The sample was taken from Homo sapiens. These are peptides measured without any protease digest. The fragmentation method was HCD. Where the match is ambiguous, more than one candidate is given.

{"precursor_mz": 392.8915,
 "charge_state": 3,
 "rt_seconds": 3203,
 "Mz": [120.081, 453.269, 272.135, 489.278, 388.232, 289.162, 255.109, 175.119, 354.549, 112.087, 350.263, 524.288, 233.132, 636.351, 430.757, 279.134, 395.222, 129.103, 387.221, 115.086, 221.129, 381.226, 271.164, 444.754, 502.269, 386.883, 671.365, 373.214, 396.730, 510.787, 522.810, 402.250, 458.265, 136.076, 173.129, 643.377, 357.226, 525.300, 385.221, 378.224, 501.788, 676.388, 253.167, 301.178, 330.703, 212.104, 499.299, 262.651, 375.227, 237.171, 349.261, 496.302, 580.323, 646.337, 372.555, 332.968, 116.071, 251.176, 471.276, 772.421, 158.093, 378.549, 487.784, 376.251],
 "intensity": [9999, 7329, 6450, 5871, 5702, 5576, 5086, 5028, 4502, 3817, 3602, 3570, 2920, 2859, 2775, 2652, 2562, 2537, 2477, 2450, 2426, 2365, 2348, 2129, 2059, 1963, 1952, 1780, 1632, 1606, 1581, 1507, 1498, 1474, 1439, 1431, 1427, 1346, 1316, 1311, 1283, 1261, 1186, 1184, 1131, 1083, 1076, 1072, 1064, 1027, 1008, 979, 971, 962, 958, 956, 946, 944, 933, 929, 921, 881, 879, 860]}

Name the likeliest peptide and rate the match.
DRIRFTVNR [99%]

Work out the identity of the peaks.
[(112.087, "imm(R-NH3)"), (120.081, "imm(F)"), (158.093, "y1-NH3"), (175.119, "y1"), (255.109, "b2-NH3"), (262.651, "b4-NH3²⁺"), (271.164, "b4²⁺"), (272.135, "b2"), (289.162, "y2"), (354.549, "y8³⁺"), (357.226, "a3"), (385.221, "b3"), (386.883, "parent-H2O³⁺"), (387.221, "parent-NH3³⁺"), (388.232, "y3"), (395.222, "b6²⁺"), (396.730, "y6²⁺"), (444.754, "b7²⁺"), (453.269, "y7²⁺"), (489.278, "y4"), (522.810, "y8-NH3²⁺"), (524.288, "b4-NH3"), (636.351, "y5"), (671.365, "b5-NH3"), (772.421, "b6-NH3")]